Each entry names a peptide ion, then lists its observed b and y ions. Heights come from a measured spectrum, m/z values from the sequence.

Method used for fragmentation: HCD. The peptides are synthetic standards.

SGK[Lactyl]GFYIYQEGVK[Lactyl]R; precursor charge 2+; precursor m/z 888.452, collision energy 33
145.0608	3 (b2)
175.1190	19 (y1)
345.1768	43 (b3)
375.2350	11 (y2)
402.1983	17 (b4)
474.3035	3 (y3)
476.2484	1 (y7^2+)
531.3250	31 (y4)
549.2667	14 (b5)
614.3220	1 (y9^2+)
660.3675	21 (y5)
712.3301	8 (b6)
716.3670	2 (y11^2+)
788.4261	30 (y6)
825.4141	3 (b7)
951.4894	100 (y7)
988.4775	1 (b8)
1064.5735	67 (y8)
1227.6368	77 (y9)
1374.7052	22 (y10)
1431.7267	56 (y11)

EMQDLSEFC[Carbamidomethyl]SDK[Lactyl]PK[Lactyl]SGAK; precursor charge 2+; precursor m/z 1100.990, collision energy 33
147.1128	7 (y1)
275.1714	12 (y3)
362.2034	23 (y4)
504.1759	9 (b4)
659.3723	100 (y6)
859.4883	24 (y7)
1061.5474	24 (y9)

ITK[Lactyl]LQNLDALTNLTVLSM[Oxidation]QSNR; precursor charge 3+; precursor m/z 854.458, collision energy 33
175.1190	15 (y1)
215.1390	12 (b2)
289.1619	13 (y2)
326.1476	1 (y5^2+)
369.6636	3 (y6^2+)
376.1939	21 (y3)
385.7240	4 (b6^2+)
415.2551	42 (b3)
426.2056	6 (y7^2+)
442.2660	17 (b7^2+)
475.7398	2 (y8^2+)
499.7795	13 (b8^2+)
504.2525	24 (y4)
528.3392	20 (b4)
535.2980	17 (b9^2+)
591.8401	5 (b10^2+)
642.3639	9 (b11^2+)
651.2879	22 (y5)
656.3978	16 (b5)
699.3854	3 (b12^2+)
738.3199	86 (y6)
755.9274	7 (b13^2+)
770.4407	21 (b6)
806.4512	2 (b14^2+)
851.4040	100 (y7)
883.5247	17 (b7)
950.4724	53 (y8)
998.5517	20 (b8)
1051.5200	75 (y9)
1069.5887	41 (b9)
1164.6041	19 (y10)
1182.6729	12 (b10)
1278.6471	15 (y11)
1283.7206	4 (b11)
1379.6947	13 (y12)
1397.7634	3 (b12)
1492.7788	2 (y13)

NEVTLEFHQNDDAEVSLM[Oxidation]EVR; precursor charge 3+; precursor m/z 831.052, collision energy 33
175.1190	36 (y1)
244.0928	100 (b2)
274.1874	14 (y2)
343.1612	40 (b3)
403.2299	20 (y3)
550.2654	13 (y4)
663.3494	13 (y5)
750.3815	48 (y6)
821.8526	36 (b14^2+)
829.8755	16 (y14^2+)
849.4499	24 (y7)
903.4098	9 (y15^2+)
978.4924	14 (y8)
1049.5295	14 (y9)
1074.9969	27 (y18^2+)
1124.5311	14 (y19^2+)
1164.5565	7 (y10)
1279.5835	8 (y11)
1393.6263	18 (y12)
1513.6554	7 (b13)
1521.6849	10 (y13)

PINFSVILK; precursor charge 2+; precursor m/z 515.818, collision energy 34
147.1128	34 (y1)
211.1441	39 (b2)
260.1969	29 (y2)
325.1870	27 (b3)
373.2809	30 (y3)
472.2554	11 (b4)
472.3493	7 (y4)
559.2875	15 (b5)
559.3813	17 (y5)
658.3559	12 (b6)
706.4498	19 (y6)
771.4399	6 (b7)
820.4927	100 (y7)
933.5768	35 (y8)

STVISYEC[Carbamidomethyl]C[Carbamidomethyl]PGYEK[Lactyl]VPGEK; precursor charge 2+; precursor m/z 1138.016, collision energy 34
147.1128	46 (y1)
189.0870	5 (b2)
276.1554	24 (y2)
288.1554	54 (b3)
401.2395	24 (b4)
430.2296	30 (y4)
488.2715	100 (b5)
894.3844	38 (y14^2+)

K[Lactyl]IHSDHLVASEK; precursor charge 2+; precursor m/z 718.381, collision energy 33
147.1128	72 (y1)
363.1874	81 (y3)
395.6957	43 (b6^2+)
434.2245	73 (y4)
451.2664	42 (b3)
452.2378	52 (b7^2+)
501.7720	53 (b8^2+)
533.2930	45 (y5)
561.7805	100 (y10^2+)
790.3842	58 (b6)
985.4949	79 (y9)
1002.5367	66 (b8)
1122.5538	82 (y10)

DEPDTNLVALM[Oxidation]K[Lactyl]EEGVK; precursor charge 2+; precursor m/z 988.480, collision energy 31
147.1128	95 (y1)
245.0768	33 (b2)
246.1812	5 (y2)
303.2027	14 (y3)
432.2453	31 (y4)
457.1565	7 (b4)
511.2654	15 (y8^2+)
558.2042	3 (b5)
561.2878	20 (y5)
760.4055	10 (y13^2+)
761.4039	25 (y6)
785.3312	6 (b7)
866.4453	17 (y15^2+)
884.3996	7 (b8)
908.4393	16 (y7)
915.4273	5 (b16^2+)
955.4367	5 (b9)
1021.5234	21 (y8)
1092.5605	100 (y9)
1191.6289	68 (y10)
1304.7130	9 (y11)
1418.7560	2 (y12)
1731.8833	3 (y15)

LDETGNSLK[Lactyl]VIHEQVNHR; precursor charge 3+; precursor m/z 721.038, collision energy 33
175.1190	72 (y1)
229.1183	94 (b2)
312.1779	14 (y2)
358.1609	18 (b3)
426.2208	17 (y3)
460.2283	26 (y7^2+)
516.7703	11 (y8^2+)
525.2892	23 (y4)
566.3045	16 (y9^2+)
653.3478	33 (y5)
666.3625	47 (y10^2+)
722.9046	39 (y11^2+)
766.4206	45 (y12^2+)
782.3904	35 (y6)
823.4421	26 (y13^2+)
851.9528	72 (y14^2+)
902.4766	60 (y15^2+)
919.4493	100 (y7)
966.9979	36 (y16^2+)
1024.5115	38 (y17^2+)
1032.5333	84 (y8)
1131.6018	65 (y9)
1331.7179	26 (y10)

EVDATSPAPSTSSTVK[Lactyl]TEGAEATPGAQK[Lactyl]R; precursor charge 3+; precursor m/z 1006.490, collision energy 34
175.1190	9 (y1)
229.1183	3 (b2)
344.1452	5 (b3)
364.7061	14 (y6^2+)
375.2350	5 (y2)
415.1823	4 (b4)
415.2299	2 (y7^2+)
503.2936	7 (y3)
516.2300	5 (b5)
574.3307	5 (y4)
603.2620	4 (b6)
631.3522	9 (y5)
728.4050	100 (y6)
771.3519	5 (b8)
829.4526	33 (y7)
900.4897	29 (y8)
1029.5323	31 (y9)
1100.5695	9 (y10)
1157.5909	27 (y11)
1159.5771	4 (y22^2+)
1286.6335	9 (y12)
1387.6812	19 (y13)
1430.6646	3 (b15)
1587.7972	10 (y14)

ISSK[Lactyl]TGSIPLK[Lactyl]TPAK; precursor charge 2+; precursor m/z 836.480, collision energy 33
147.1128	11 (y1)
201.1234	11 (b2)
218.1499	5 (y2)
288.1554	13 (b3)
315.2027	31 (y3)
416.2504	26 (y4)
488.2715	4 (b4)
589.3192	3 (b5)
616.3665	6 (y5)
727.9087	5 (b13^2+)
826.5033	100 (y7)
939.5873	9 (y8)
1026.6194	11 (y9)
1083.6409	41 (y10)
1184.6885	43 (y11)
1471.8367	3 (y13)

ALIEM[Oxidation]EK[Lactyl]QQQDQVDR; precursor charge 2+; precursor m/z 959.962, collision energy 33
175.1190	100 (y1)
185.1284	48 (b2)
290.1459	62 (y2)
298.2125	33 (b3)
389.2143	32 (y3)
517.2729	58 (y4)
632.2998	65 (y5)
760.3584	63 (y6)
888.4170	92 (y7)
1016.4756	75 (y8)
1216.5917	60 (y9)
1345.6343	73 (y10)
1492.6697	21 (y11)
1621.7123	16 (y12)